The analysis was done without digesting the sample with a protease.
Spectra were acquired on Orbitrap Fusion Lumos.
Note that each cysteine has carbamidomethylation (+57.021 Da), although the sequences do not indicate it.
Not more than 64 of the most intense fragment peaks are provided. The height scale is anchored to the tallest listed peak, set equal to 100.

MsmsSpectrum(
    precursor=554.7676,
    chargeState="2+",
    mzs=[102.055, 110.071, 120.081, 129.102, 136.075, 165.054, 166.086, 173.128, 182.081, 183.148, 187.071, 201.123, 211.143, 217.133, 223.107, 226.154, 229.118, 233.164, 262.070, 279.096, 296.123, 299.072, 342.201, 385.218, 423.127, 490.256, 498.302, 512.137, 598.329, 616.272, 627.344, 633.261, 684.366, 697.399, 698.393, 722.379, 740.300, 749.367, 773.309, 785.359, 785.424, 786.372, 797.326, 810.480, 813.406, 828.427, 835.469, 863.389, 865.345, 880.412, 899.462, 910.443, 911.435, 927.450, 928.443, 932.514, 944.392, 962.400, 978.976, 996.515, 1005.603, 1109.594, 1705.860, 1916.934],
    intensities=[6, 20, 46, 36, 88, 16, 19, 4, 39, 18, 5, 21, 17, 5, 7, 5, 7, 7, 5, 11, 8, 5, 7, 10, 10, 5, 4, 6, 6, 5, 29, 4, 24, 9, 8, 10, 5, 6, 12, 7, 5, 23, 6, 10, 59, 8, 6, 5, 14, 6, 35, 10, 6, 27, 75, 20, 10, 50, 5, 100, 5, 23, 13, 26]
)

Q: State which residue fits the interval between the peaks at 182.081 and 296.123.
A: A difference of 114.042 is observed; it matches asparagine (N), residue mass 114.043.

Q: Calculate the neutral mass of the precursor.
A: It is 1107.521 Da, since (m/z − 1.00728) × 2 gives that value.

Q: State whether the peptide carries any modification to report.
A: No.

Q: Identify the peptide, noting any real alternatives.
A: DIRIEGENY
Assignment confidence: 0.99

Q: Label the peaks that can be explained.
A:
m/z 182.081: y1
m/z 296.123: y2
m/z 880.412: y7
m/z 229.118: b2
m/z 385.218: b3
m/z 498.302: b4
m/z 627.344: b5
m/z 684.366: b6
m/z 813.406: b7
m/z 927.450: b8
m/z 279.096: y2-NH3
m/z 863.389: y7-NH3
m/z 201.123: a2
m/z 102.055: immonium E
m/z 136.075: immonium Y